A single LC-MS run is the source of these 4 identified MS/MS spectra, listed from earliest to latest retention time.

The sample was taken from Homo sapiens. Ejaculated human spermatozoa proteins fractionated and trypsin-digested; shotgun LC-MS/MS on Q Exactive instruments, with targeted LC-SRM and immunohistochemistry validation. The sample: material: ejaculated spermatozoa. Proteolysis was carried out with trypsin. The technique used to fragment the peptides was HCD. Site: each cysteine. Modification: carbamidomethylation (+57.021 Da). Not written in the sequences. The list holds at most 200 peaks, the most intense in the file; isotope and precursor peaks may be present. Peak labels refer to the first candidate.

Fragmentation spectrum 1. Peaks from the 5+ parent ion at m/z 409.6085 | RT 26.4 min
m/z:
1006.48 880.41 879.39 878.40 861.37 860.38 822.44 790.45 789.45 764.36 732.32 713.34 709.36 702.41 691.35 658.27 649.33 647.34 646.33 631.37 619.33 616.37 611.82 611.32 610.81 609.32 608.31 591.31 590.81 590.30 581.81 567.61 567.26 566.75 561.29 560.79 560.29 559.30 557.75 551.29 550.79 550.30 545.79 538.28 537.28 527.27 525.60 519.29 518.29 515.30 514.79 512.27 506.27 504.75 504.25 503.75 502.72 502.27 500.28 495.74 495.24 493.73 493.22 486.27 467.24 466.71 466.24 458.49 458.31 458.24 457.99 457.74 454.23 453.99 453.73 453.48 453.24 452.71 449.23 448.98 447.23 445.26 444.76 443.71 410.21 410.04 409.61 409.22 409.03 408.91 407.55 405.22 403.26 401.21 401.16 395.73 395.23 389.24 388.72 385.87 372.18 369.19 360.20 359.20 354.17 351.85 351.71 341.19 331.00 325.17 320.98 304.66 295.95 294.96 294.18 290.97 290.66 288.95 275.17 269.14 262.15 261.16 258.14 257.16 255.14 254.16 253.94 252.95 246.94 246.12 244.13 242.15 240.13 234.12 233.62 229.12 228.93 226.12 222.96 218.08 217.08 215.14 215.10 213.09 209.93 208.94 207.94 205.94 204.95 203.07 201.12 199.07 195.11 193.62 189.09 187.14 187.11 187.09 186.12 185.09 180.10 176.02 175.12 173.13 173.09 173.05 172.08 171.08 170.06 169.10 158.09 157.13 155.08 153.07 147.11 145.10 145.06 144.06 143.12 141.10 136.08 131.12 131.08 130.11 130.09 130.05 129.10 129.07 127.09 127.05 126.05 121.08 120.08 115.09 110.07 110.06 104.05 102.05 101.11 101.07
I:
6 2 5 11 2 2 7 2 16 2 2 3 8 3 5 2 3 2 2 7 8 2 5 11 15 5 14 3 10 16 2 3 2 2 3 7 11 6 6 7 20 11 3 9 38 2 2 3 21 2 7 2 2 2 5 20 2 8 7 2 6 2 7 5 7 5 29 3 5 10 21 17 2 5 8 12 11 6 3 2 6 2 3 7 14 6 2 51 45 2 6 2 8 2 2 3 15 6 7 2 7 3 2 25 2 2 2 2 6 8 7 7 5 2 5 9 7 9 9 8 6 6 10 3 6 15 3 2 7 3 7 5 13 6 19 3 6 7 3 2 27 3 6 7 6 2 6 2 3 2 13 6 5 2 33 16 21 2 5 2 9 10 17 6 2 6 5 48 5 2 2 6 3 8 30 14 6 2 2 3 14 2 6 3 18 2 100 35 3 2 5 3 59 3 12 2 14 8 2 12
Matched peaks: 129.10 (y1-H2O+), 537.28 (internal-PRPDA), 189.09 (a2+), 147.11 (y1+), 466.24 (internal-DPRP), 217.08 (b2+), 518.29 (y4+), 503.75 (y8++), 130.09 (y1-NH3+), 610.81 (y10++), 608.31 (internal-PRPDAA), 104.05 (immonium M), 101.07 (immonium Q), 878.40 (y7+), 560.29 (y9++), 611.32 (y10++ M+1), 258.14 (y2-NH3+), 538.28 (internal-PRPDA M+1), 275.17 (y2+), 325.17 (y5++), 403.26 (y3+), 372.18 (internal-DKQ), 500.28 (y4-H2O+), 467.24 (internal-DPRP M+1), 226.12 (internal-AAT-H2O), 244.13 (internal-AAT), 560.79 (y9++ M+1), 199.07 (b2-H2O+), 495.24 (y8-NH3++), 407.55 (y10+++), 611.82 (y10++ M+2), 504.25 (y8++ M+1), 609.32 (internal-PRPDAA M+1), 130.11 (y1-H2O+ M+1), 257.16 (y2-H2O+), 519.29 (y4+ M+1), 369.19 (internal-DPR), 649.33 (y5+), 525.60 (y14+++), 646.33 (y11++), 218.08 (b2+ M+1), 504.75 (y8++ M+2), 861.37 (y7-NH3+), 193.62 (y3-NH3++), 101.11 (immonium K), 409.61 (parent^5), 495.74 (y8-NH3++ M+1), 860.38 (y7-H2O+), 764.36 (y6+)
Proposed sequence: TDPRPDAATIKNDMDKQK
Assignment confidence: 0.99
Alternatives: none in contention
Cleavages seen: 13 of 17; Residues the ladder does not order: T1-D2, P3-R4, P5-A7

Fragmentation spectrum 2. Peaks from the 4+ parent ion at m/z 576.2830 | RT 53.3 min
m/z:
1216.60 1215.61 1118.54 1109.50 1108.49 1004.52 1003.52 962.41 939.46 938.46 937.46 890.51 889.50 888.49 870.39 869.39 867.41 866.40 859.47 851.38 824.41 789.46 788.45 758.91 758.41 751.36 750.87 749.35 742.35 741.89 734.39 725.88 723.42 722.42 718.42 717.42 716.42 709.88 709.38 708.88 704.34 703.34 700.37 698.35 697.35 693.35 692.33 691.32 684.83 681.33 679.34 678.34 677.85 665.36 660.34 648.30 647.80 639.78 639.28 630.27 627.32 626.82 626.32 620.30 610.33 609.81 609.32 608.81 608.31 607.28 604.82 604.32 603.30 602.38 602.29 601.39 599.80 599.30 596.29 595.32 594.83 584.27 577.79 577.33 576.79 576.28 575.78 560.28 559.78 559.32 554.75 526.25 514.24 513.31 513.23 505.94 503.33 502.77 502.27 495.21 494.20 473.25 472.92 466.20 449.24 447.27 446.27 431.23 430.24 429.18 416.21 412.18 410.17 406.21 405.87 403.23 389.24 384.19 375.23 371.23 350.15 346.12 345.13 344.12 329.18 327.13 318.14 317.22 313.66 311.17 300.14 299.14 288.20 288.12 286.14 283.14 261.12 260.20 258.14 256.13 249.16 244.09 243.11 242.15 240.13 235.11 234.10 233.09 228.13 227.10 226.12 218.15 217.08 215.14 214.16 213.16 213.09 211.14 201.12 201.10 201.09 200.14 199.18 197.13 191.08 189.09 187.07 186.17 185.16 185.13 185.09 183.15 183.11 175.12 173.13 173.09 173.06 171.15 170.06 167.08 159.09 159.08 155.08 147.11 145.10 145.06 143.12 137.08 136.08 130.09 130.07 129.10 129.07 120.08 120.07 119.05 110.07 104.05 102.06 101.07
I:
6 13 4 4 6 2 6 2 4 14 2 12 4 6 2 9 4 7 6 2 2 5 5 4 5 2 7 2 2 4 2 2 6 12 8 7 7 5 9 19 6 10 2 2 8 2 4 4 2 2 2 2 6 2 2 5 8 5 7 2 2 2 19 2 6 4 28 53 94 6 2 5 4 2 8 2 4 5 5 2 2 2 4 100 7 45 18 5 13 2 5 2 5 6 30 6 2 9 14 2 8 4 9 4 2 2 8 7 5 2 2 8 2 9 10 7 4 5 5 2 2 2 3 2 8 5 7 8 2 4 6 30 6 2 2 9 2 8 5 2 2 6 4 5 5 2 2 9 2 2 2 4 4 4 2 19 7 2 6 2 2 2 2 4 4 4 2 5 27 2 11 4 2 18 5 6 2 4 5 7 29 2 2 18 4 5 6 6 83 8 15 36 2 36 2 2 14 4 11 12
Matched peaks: 608.31 (y11++), 136.08 (immonium Y), 608.81 (y11++ M+1), 576.28 (parent++++), 609.32 (y5+), 175.12 (y1+), 502.27 (y9++), 110.07 (immonium H), 1215.61 (y11+), 559.78 (y10++), 722.42 (y6+), 101.07 (immonium Q), 102.06 (immonium E), 405.87 (y11+++), 406.21 (y11+++ M+1), 502.77 (y9++ M+1), 446.27 (y4+), 494.20 (internal-PDSGH), 137.08 (immonium Y M+1), 1003.52 (y9+), 610.33 (y5+ M+1), 288.20 (y2+), 607.28 (internal-PDSGHL), 859.47 (y7+), 1216.60 (y11+ M+1), 599.30 (y11-H2O++), 560.28 (parent-CH4SO++++), 430.24 (y7++), 375.23 (y3+), 1118.54 (y10+), 599.80 (y11-H2O++ M+1), 104.05 (immonium M), 243.11 (internal-ANG), 1004.52 (y9+ M+1), 227.10 (b2-CH4SO+), 344.12 (b3-H2O+), 447.27 (y4+ M+1), 693.35 (y13++)
Proposed sequence: (ac)-M(ox)TAQELANGIPDSGHLYASIR
Assignment confidence: 0.99
Alternatives: none in contention
Cleavages seen: 11 of 20; Residues the ladder does not order: M1-N8, G9-I10, S13-G14

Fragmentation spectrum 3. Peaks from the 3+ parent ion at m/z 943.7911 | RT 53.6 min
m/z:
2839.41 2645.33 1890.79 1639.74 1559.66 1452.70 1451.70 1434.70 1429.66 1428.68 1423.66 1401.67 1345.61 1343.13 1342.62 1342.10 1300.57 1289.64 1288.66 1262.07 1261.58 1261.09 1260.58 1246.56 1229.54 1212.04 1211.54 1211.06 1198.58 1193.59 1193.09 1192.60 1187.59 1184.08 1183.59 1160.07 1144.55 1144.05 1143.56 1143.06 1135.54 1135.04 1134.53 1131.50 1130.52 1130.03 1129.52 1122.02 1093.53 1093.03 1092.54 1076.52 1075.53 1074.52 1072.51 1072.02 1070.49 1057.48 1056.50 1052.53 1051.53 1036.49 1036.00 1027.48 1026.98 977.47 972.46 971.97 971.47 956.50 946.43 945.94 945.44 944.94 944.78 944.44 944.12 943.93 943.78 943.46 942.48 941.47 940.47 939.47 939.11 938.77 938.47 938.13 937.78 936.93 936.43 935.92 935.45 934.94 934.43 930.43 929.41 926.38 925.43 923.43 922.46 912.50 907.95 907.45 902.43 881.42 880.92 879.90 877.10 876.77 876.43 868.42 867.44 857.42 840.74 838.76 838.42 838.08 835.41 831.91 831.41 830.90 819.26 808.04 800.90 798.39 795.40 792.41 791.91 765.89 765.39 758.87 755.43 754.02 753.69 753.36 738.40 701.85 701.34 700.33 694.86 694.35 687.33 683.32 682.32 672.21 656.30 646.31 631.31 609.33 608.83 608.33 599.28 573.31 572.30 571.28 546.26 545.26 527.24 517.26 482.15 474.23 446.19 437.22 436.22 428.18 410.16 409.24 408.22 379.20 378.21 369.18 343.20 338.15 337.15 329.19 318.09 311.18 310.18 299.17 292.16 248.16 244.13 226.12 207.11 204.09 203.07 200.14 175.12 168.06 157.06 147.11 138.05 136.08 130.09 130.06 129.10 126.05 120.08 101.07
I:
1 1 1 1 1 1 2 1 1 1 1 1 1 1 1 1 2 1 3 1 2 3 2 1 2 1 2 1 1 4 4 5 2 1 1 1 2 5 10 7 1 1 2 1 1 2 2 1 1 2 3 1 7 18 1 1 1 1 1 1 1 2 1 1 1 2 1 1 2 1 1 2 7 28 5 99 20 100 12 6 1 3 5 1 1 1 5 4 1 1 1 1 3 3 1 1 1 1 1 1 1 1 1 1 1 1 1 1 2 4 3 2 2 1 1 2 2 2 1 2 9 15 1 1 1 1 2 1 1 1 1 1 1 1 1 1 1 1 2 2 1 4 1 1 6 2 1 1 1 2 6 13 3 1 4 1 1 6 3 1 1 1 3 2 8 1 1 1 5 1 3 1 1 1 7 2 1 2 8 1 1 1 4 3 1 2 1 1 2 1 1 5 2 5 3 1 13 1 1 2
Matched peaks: 944.12 (parent+++ M+1), 129.10 (y1-H2O+), 943.78 (parent+++), 1143.56 (y19++ M+1), 310.18 (y2+), 1143.06 (y19++), 545.26 (b5+), 940.47 (y8+), 147.11 (y1+), 1192.60 (y20++), 136.08 (immonium Y), 938.47 (parent-NH3+++ M+1), 1144.05 (y19++ M+2), 1193.09 (y20++ M+1), 572.30 (y4+), 1193.59 (y20++ M+2), 876.77 (y22+++ M+1), 938.13 (parent-NH3+++), 130.09 (y1-NH3+), 876.43 (y22+++), 1092.54 (y18++), 527.24 (b5-H2O+), 446.19 (b4+), 1260.58 (b22++), 971.47 (y16++), 1130.03 (b20++ M+1), 1129.52 (b20++), 1144.55 (y19++ M+3), 1229.54 (y10+), 1211.54 (y10-H2O+), 1134.53 (y19-NH3++), 1300.57 (y11+), 311.18 (y2+ M+1), 937.78 (parent-H2O+++), 646.31 (b6+), 369.18 (internal-PGVD), 687.33 (y5+), 1130.52 (b20++ M+2), 546.26 (b5+ M+1), 971.97 (y16++ M+1), 292.16 (y2-H2O+), 1211.06 (b21++), 800.90 (b14++), 409.24 (y3+), 203.07 (b2+), 765.39 (b13++), 428.18 (b4-H2O+), 1072.51 (b19++ M+1), 1342.10 (b23++), 1428.68 (y12+), 922.46 (y8-H2O+), 1401.67 (b12+), 1036.00 (y17++), 880.92 (b15++), 318.09 (b3+), 936.43 (b16-H2O++), 631.31 (internal-PGVDYV), 791.91 (b14-H2O++), 1072.02 (b19++), 923.43 (y8-NH3+), 1183.59 (y20-H2O++), 881.42 (b15++ M+1), 343.20 (internal-DKV), 792.41 (b14-H2O++ M+1), 1026.98 (y17-H2O++), 1639.74 (y14-NH3+), 573.31 (y4+ M+1)
Proposed sequence: SDDKVTLEERLDKACEPGVDYVYK
Assignment confidence: 0.99
Alternatives: none in contention
Cleavages seen: 17 of 23; Residues the ladder does not order: S1-D2, E9-D12, P17-V19

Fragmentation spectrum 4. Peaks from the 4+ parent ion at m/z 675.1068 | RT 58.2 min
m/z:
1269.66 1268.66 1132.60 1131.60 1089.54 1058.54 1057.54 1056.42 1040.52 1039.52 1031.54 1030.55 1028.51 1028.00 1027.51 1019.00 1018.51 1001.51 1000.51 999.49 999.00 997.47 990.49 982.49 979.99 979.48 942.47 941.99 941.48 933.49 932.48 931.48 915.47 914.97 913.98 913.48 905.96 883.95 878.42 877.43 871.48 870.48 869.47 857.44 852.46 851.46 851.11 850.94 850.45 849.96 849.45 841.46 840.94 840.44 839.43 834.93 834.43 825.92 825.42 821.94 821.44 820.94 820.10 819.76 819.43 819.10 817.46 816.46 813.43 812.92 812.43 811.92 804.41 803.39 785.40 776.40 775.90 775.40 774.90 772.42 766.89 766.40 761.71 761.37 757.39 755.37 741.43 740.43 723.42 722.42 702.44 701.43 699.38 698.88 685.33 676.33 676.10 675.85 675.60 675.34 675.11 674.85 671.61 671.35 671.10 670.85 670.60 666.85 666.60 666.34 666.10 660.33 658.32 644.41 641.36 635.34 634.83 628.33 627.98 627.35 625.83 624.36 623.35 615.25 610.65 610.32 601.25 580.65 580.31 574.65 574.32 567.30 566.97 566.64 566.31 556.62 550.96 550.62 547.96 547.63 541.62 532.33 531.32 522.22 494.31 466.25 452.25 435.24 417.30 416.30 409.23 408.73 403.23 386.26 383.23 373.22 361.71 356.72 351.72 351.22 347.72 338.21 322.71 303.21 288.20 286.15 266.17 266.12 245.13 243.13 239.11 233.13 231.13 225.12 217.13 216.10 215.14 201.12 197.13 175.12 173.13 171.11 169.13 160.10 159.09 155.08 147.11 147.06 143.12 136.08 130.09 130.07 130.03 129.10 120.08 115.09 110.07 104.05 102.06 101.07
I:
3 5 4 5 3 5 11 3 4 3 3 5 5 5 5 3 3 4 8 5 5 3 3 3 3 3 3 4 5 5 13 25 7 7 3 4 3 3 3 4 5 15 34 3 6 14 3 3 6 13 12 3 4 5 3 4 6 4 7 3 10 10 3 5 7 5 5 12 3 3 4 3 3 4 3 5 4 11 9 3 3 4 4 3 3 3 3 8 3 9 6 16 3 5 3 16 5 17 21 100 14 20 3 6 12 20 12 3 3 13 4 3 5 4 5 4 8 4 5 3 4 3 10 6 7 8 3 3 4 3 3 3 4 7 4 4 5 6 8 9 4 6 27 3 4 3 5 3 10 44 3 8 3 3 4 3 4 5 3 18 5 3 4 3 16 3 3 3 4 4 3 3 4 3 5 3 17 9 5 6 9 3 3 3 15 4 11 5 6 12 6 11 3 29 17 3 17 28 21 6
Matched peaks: 416.30 (y3+), 869.47 (b7+), 129.10 (y1-H2O+), 104.05 (immonium M), 531.32 (y4+), 931.48 (y8+), 102.06 (a1+), 670.85 (parent-NH3++++), 351.22 (y6++), 215.14 (a2+), 120.08 (immonium F), 110.07 (immonium H), 701.43 (y6+), 870.48 (b7+ M+1), 851.46 (b7-H2O+), 932.48 (y8+ M+1), 849.96 (y15++ M+1), 816.46 (y7+), 849.45 (y15++), 670.60 (parent-H2O++++), 671.10 (parent-NH3++++ M+1), 147.11 (y1+), 1057.54 (b9+), 775.40 (b13-NH3++), 820.94 (y14++), 821.44 (y14++ M+1), 623.35 (b5-H2O+), 417.30 (y3+ M+1), 774.90 (b13-H2O++), 547.63 (y14+++), 722.42 (b6-H2O+), 201.12 (internal-TV), 173.13 (internal-TV-CO), 408.73 (y7++), 634.83 (y11++), 740.43 (b6+), 1000.51 (b8+), 610.32 (y16+++), 547.96 (y14+++ M+1), 915.47 (y16++ M+1), 914.97 (y16++), 819.43 (y21+++ M+1), 566.64 (y15+++), 825.42 (b14-H2O++), 610.65 (y16+++ M+1), 130.09 (y1-NH3+), 702.44 (y6+ M+1), 852.46 (b7-H2O+ M+1), 671.35 (parent-NH3++++ M+2), 850.45 (y15++ M+2), 532.33 (y4+ M+1), 143.12 (internal-GL-CO), 834.43 (b14++), 1058.54 (b9+ M+1), 776.40 (b13-NH3++ M+2), 840.44 (y15-H2O++), 817.46 (y7+ M+1), 1030.55 (y9+), 1028.51 (b18++ M+2), 1131.60 (y10+), 819.76 (y21+++ M+2), 933.49 (y8+ M+2), 819.10 (y21+++), 999.49 (b17++ M+1), 698.88 (y12++), 1028.00 (b18++ M+1), 627.98 (b16+++), 217.13 (internal-PF-CO), 641.36 (b5+), 1027.51 (b18++), 941.48 (b16++), 871.48 (b7+ M+2), 999.00 (b17++), 1268.66 (y11+), 834.93 (b14++ M+1), 941.99 (b16++ M+1), 243.13 (b2+), 812.43 (y14-NH3++), 635.34 (y11++ M+1), 625.83 (y11-H2O++), 644.41 (y5+), 775.90 (b13-NH3++ M+1), 1132.60 (y10+ M+1), 556.62 (b14+++), 840.94 (y15-H2O++ M+1), 155.08 (internal-GP), 825.92 (b14-H2O++ M+1), 1001.51 (b8+ M+1), 1040.52 (b9-NH3+), 566.97 (y15+++ M+1), 913.48 (y8-H2O+), 494.31 (b4-H2O+), 322.71 (y5++), 245.13 (internal-PF), 566.31 (y10++), 361.71 (b6-H2O++), 772.42 (y13++), 990.49 (b17-NH3++), 266.17 (y4++), 741.43 (b6+ M+1), 1018.51 (b18-H2O++), 171.11 (internal-GL), 761.37 (b20+++), 685.33 (b18+++), 351.72 (y6++ M+1), 699.38 (y12++ M+1), 820.10 (y21+++ M+3), 1269.66 (y11+ M+1), 1039.52 (b9-H2O+), 624.36 (b5-H2O+ M+1), 811.92 (y14-H2O++), 821.94 (y14++ M+2), 671.61 (parent-NH3++++ M+3), 979.48 (y17++), 239.11 (internal-HT), 435.24 (b7++), 225.12 (b2-H2O+), 982.49 (b8-H2O+), 979.99 (y17++ M+1), 905.96 (y16-H2O++), 466.25 (y8++), 303.21 (y2+), 409.23 (y7++ M+1), 338.21 (b3-H2O+), 851.11 (b22+++), 883.95 (b15++), 373.22 (internal-PFK), 286.15 (internal-RE)
Proposed sequence: ELIREVEMGPFKHTVDDGLDIRK
Assignment confidence: 0.99
Alternatives: none in contention
Cleavages seen: 19 of 22; Residues the ladder does not order: E1-L2, I3-E5